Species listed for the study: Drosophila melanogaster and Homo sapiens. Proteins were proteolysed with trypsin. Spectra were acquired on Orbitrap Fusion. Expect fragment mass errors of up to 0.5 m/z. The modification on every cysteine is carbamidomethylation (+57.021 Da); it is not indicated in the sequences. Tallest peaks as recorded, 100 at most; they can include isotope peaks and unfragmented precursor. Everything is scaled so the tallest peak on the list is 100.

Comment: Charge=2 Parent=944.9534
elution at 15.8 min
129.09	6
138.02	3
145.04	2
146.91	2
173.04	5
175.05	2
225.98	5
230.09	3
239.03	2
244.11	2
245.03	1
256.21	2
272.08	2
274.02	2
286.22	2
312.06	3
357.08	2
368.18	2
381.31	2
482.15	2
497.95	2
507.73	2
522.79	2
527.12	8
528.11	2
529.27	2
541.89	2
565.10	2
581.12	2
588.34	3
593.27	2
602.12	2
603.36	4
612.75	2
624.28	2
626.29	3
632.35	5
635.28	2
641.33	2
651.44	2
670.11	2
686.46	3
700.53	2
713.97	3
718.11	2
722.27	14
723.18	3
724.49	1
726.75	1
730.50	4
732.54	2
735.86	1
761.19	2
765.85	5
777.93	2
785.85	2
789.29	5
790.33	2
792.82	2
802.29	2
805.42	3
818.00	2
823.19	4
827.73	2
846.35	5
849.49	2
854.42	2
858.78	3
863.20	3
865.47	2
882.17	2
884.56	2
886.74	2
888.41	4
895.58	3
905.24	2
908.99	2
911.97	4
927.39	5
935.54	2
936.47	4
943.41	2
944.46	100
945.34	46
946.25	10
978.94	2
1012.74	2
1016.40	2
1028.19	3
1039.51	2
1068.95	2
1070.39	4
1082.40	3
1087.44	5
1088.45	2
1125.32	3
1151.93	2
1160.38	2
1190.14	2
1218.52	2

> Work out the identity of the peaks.
m/z 175.05: y(1) +R
m/z 527.12: y(4) +HNT
m/z 626.29: y(5) +V
m/z 789.29: y(6) +Y
m/z 888.41: y(7) +V
m/z 1016.40: y(8) +Q
m/z 1087.44: y(9) +A
m/z 1218.52: y(10) +M
m/z 722.27: y(12)^2+ +PQ
m/z 765.85: y(13)^2+ +S
m/z 173.04: b(2) +TA
m/z 244.11: b(3) +A
m/z 802.29: b(8)
m/z 225.98: b(3)-H2O
m/z 1082.40: b(11)-H2O
m/z 145.04: a(2)
m/z 528.11: y(4) M+1
m/z 790.33: y(6) M+1
m/z 1088.45: y(9) M+1

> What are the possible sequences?
TAADSPQMAQVYVHNTR (secure, 99%)

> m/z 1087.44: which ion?
m/z 1087.44 is identified as y(9), representing the last 9 residues (AQVYVHNTR), charge 1+.

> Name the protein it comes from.
Protein split ends (spen, Q8SX83, Drosophila melanogaster), residues 5256 to 5272; it is shared, with other genes numbering 1.

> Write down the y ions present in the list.
y1, y4, y5, y6, y7, y8, y9, y10, y12 and y13.

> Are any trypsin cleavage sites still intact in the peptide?
Missed cleavages: none.